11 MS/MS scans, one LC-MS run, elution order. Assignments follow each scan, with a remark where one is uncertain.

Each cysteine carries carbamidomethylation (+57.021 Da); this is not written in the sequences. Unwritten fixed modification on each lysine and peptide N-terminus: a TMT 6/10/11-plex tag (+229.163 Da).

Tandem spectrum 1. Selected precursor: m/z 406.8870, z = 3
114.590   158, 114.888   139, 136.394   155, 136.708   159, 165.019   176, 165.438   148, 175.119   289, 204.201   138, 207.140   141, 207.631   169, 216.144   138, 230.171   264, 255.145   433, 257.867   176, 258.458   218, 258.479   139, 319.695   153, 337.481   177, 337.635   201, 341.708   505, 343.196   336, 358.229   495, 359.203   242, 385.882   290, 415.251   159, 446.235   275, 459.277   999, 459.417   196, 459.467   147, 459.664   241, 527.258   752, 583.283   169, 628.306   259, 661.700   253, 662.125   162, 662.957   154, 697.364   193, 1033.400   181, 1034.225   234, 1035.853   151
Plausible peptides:
1. QGTQGASSPR as its M+1 isotope, very high, 99%
Monoisotopic mass: 1216.6363 Da
Explained intensity: 22%
Backbone bonds with an ion: 5 of 9
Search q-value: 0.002
Protein: Dystrobrevin alpha (Dtna, Q9D2N4)
Order not shown by the fragments: T3-A6, S8-P9
Peak labels:
ion	m/z
y1	175.119
whole tag	230.171
y2-NH3	255.145
b1	358.229
y3	359.203
b2	415.251
y4	446.235

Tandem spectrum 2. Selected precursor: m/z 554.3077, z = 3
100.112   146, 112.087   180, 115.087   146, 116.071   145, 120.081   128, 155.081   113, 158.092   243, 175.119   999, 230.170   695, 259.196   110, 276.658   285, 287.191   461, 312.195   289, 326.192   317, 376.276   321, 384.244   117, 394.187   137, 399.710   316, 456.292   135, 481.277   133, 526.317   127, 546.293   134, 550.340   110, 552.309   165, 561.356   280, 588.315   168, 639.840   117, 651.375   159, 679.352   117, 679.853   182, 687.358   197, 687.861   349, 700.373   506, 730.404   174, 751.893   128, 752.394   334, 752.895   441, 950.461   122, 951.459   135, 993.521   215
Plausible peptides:
1. GPP[Oxidation]GPPGRPGNSGIR, moderate, 65%
Peak labels:
ion	m/z
immonium R-NH3	112.087
int(GP)	155.081
y1-NH3	158.092
y1	175.119
whole tag	230.170
a1	259.196
b1	287.191
b2	384.244
b8²⁺	481.277
y5	546.293
y14-NH3²⁺	679.352
y14-NH3²⁺ M+1	679.853
b13²⁺	687.358
y14²⁺	687.861
y7	700.373
b6-H2O	730.404
y10-NH3	993.521

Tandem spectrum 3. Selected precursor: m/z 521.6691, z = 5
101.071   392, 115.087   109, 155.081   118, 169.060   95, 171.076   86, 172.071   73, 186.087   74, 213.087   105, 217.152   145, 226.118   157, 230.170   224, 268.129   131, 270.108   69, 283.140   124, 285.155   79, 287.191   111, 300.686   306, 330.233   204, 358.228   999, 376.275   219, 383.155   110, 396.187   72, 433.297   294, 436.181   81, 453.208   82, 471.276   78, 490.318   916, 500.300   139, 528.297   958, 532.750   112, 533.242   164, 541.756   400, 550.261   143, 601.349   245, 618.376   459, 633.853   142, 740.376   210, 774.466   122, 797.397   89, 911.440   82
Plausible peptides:
1. GAP[Oxidation]GPDGNNGAQGPP[Oxidation]GPQGVQGGK, moderate, 65%
Peak labels:
ion	m/z
immonium Q	101.071
int(GP)	155.081
int(P[Oxidation]G)	171.076
int(GN)	172.071
int(QG)	186.087
int(PD)	213.087
y2²⁺	217.152
int(PQ)	226.118
whole tag	230.170
int(P[Oxidation]GP)	268.129
int(GPD)	270.108
int(QGP)	283.140
int(QGV)	285.155
b1	287.191
a2	330.233
b2	358.228
y1	376.275
int(P[Oxidation]GPD)	383.155
int(QGPP[Oxidation])	396.187
y2	433.297
int(P[Oxidation]GPQG)	453.208
b3	471.276
y3	490.318
a4	500.300
b4	528.297
int(PP[Oxidation]GPQG)	550.261
y4-NH3	601.349
y4	618.376
y11²⁺	633.853
b6	740.376
y6	774.466
b7	797.397
b8	911.440

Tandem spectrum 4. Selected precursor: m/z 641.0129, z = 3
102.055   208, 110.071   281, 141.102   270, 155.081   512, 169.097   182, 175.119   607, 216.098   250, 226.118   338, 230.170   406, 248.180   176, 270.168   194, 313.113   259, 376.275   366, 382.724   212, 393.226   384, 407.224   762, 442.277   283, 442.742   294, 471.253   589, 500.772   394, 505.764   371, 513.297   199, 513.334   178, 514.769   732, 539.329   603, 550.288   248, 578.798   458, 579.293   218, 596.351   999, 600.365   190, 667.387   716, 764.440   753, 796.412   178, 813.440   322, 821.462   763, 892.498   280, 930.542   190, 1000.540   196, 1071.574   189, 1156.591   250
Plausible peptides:
1. RGSPGEAGSAGPAGPPGLR as its M+1 isotope, very high, 99%
Monoisotopic mass: 1919.0176 Da
Explained intensity: 80%
Backbone bonds with an ion: 11 of 18
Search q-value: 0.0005
Protein: Collagen alpha-2(I) chain (Col1a2, Q01149)
Order not shown by the fragments: R1-E6, P16-L18
Peak labels:
ion	m/z
immonium E	102.055
int(PA-CO)	141.102
int(PG)	155.081
int(PA)	169.097
y1	175.119
int(AGS)	216.098
int(AGP)	226.118
whole tag	230.170
y5²⁺	270.168
y8²⁺	382.724
b6²⁺	407.224
y4	442.277
b7²⁺	442.742
b8²⁺	471.253
b9-H2O²⁺	505.764
b3-NH3	513.297
b9²⁺	514.769
y5	539.329
b10²⁺	550.288
b11²⁺	578.798
y6	596.351
y7	667.387
y8	764.440
b6-NH3	796.412
b6	813.440
y9	821.462
y10	892.498
b11	1156.591

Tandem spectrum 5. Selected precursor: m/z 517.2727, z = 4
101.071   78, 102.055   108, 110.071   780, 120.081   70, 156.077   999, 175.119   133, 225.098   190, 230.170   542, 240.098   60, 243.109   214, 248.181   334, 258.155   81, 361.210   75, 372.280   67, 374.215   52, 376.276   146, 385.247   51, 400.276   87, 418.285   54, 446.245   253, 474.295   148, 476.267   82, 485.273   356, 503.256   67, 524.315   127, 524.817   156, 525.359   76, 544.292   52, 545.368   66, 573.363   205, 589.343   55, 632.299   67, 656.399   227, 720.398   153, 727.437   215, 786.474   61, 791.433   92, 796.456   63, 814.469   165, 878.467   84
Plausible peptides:
1. ESPFKEQQEEQAR as its M+2 isotope, low, 55%
2. ESPFKEQQ[Deamidated]EEQAR as its M+1 isotope, very low, 15%
3. ESPFKEQ[Deamidated]QEEQAR as its M+1 isotope, very low, 10%
A deamidated peptide is hard to tell from a heavier isotope of the unmodified one.
Peak labels for the first candidate:
ion	m/z
immonium Q	101.071
immonium E	102.055
immonium F	120.081
y1	175.119
whole tag	230.170
y3	374.215
b2	446.245
y4	503.256
b5²⁺	524.315
b5²⁺ M+1	524.817
y5	632.299

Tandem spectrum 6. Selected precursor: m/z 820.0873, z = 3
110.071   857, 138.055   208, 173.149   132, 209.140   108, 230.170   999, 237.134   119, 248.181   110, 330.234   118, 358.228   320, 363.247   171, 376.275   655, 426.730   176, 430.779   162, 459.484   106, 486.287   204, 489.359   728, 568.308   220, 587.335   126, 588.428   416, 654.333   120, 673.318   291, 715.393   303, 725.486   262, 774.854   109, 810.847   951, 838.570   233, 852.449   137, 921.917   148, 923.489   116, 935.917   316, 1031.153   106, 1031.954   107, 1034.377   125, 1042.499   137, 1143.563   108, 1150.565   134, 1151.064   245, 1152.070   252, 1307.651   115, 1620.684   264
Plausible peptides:
1. QQTQHAVEGDCDIHVLK plus a sodium ion in place of a proton (+21.982 Da), site not determined, high, 90%
Protein: Alpha-2-HS-glycoprotein (AHSG, P12763)
Peak labels:
ion	m/z
immonium H	110.071
int(HV-CO)	209.140
whole tag	230.170
int(HV)	237.134
a1	330.234
b1	358.228
y4²⁺	363.247
y1	376.275
b5²⁺	426.730
b2	486.287
y2	489.359
b3	587.335
y3	588.428
y9²⁺	654.333
b10²⁺	673.318
b4	715.393
y4	725.486
b12²⁺	810.847
y5	838.570
b5	852.449
b6	923.489
b14²⁺	935.917
y16-NH3²⁺	1042.499
y9	1307.651
b12	1620.684

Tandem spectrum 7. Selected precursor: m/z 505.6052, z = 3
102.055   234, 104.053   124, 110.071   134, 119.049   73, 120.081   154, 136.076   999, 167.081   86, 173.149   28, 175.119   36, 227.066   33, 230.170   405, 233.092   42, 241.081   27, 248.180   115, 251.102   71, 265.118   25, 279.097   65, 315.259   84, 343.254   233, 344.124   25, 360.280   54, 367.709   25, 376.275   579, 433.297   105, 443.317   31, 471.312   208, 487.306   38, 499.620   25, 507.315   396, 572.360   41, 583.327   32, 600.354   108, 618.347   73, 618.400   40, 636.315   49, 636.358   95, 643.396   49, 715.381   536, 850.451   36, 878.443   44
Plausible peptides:
1. LQEDYEMK as its M+1 isotope, very high, 99%
Monoisotopic mass: 1512.7900 Da
Explained intensity: 79%
Backbone bonds with an ion: 7 of 7
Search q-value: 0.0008
Protein: R86 (Serpinb9b, Q9DAV6)
Order not shown by the fragments: none
Peak labels:
ion	m/z
immonium E	102.055
immonium M	104.053
immonium Y	136.076
whole tag	230.170
int(DY-CO)	251.102
int(DY)	279.097
a1	315.259
b1	343.254
y1	376.275
a2	443.317
b2	471.312
y2	507.315
a3	572.360
b3-NH3	583.327
b3	600.354
y3-H2O	618.347
y3	636.358
b4	715.381
a5	850.451
b5	878.443

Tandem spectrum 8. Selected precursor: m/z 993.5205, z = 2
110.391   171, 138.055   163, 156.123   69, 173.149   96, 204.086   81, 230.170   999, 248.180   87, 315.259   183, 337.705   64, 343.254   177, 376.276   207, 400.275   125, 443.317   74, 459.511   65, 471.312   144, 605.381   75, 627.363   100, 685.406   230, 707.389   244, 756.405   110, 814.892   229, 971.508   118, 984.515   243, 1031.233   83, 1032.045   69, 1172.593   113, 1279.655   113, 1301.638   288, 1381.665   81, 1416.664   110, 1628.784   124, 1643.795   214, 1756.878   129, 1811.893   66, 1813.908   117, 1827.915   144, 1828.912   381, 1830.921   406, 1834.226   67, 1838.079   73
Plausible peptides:
1. LGAVDESLSEETQK + a sodium ion in place of a proton (+21.982 Da) (site open), high, 90%
Protein: ERO1-like protein alpha (Ero1a, Q8R180)
Peak labels:
ion	m/z
whole tag	230.170
a1	315.259
b1	343.254
y1	376.276
b2	400.275
a3	443.317
b3	471.312
y3	605.381
b5	685.406
y4	756.405
prec-H2O²⁺	984.515
y8	1172.593
y9	1301.638
b11	1381.665
y10	1416.664
y13	1643.795

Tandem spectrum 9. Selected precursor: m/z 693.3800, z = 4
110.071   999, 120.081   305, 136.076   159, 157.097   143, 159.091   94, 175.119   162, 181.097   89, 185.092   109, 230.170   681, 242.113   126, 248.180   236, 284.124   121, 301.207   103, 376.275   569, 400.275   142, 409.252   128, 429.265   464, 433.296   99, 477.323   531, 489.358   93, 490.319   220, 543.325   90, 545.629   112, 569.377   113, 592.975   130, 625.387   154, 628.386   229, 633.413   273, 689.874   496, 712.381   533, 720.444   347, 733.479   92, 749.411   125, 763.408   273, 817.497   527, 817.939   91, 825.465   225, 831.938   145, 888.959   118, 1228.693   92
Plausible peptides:
1. AQPADLLEM[Oxidation]LDFHNLPSGVTK, high, 90%
Monoisotopic mass: 2769.4777 Da
Explained intensity: 63%
Backbone bonds with an ion: 9 of 20
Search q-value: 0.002
Protein: Collagen alpha-1(V) chain (Col5a1, O88207)
Order not shown by the fragments: P3-D5, L7-L15, G18-V19
Peak labels:
ion	m/z
immonium H	110.071
immonium F	120.081
int(GV)	157.097
int(PS)	185.092
whole tag	230.170
int(PSG)	242.113
int(PAD)	284.124
b1	301.207
y1	376.275
y6²⁺	409.252
b2	429.265
y2	477.323
y4	633.413
b5	712.381
y5	720.444
y6	817.497
b6	825.465

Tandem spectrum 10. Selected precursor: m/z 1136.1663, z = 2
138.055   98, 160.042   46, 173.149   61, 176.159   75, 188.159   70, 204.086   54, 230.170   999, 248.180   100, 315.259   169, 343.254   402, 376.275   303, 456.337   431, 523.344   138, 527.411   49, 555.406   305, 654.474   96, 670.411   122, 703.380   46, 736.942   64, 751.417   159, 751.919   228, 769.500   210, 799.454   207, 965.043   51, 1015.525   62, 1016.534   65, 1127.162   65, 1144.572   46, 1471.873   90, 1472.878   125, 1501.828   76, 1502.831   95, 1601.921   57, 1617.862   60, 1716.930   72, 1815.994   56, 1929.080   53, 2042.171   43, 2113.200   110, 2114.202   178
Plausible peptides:
1. LLVVDKETDEFFK as its M+1 isotope, very high, 99%
Monoisotopic mass: 2269.3178 Da
Explained intensity: 77%
Backbone bonds with an ion: 11 of 12
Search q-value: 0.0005
Protein: Na(+)/H(+) exchange regulatory cofactor NHE-RF1 (Nherf1, P70441)
Order not shown by the fragments: T8-D9
Peak labels:
ion	m/z
whole tag	230.170
a1	315.259
b1	343.254
y1	376.275
b2	456.337
y2	523.344
a3	527.411
b3	555.406
b4	654.474
y3	670.411
int(DKET)	703.380
y8²⁺	751.417
y8²⁺ M+1	751.919
b5	769.500
y4	799.454
y6	1015.525
y6 M+1	1016.534
y7	1144.572
b9	1471.873
b9 M+1	1472.878
y8	1501.828
y8 M+1	1502.831

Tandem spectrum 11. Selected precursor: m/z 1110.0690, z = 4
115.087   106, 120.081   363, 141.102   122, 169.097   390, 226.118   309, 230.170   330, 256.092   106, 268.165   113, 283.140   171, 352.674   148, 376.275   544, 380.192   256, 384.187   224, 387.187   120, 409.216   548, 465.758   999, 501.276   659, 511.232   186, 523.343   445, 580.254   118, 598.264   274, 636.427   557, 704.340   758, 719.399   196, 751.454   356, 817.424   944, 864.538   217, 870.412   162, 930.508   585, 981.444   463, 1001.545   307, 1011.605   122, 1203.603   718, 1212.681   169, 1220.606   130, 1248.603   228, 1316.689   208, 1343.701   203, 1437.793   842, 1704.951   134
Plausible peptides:
1. SSANDLLASDIFASEPPGQMSPTGQPAVPQSNFLDLFK as its M+2 isotope, high, 85%
Monoisotopic mass: 4434.2459 Da
Explained intensity: 72%
Backbone bonds with an ion: 15 of 37
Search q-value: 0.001
Protein: Disabled homolog 2 (Dab2, P98078)
Order not shown by the fragments: S1-D5, S9-D10, F12-Q25, P26-V28, P29-Q30, S31-N32
Peak labels:
ion	m/z
immonium F	120.081
int(PA-CO)	141.102
int(PA)	169.097
int(QP)	226.118
whole tag	230.170
int(PAV)	268.165
int(PGQ)	283.140
y1	376.275
int(PPGQ)	380.192
int(PTGQ)	384.187
int(LASD)	387.187
int(PPGQM)	511.232
y2	523.343
int(PPGQMS)	598.264
y3	636.427
b5	704.340
y10²⁺	719.399
y4	751.454
b6	817.424
y5	864.538
b7	930.508
b8	1001.545
y6	1011.605
b10	1203.603
y8	1212.681
b11	1316.689
y10	1437.793
y13	1704.951

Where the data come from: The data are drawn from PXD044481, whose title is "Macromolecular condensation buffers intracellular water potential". Sample from Mus musculus. Experimental condition: material: primary lung fibroblasts; tmt channels: control, hypoosmotic, hyperosmotic, low temperature, high temperature (duplicates) mixed in one run. Enzyme used for proteolysis: trypsin. How were the spectra acquired? On Q Exactive, using HCD.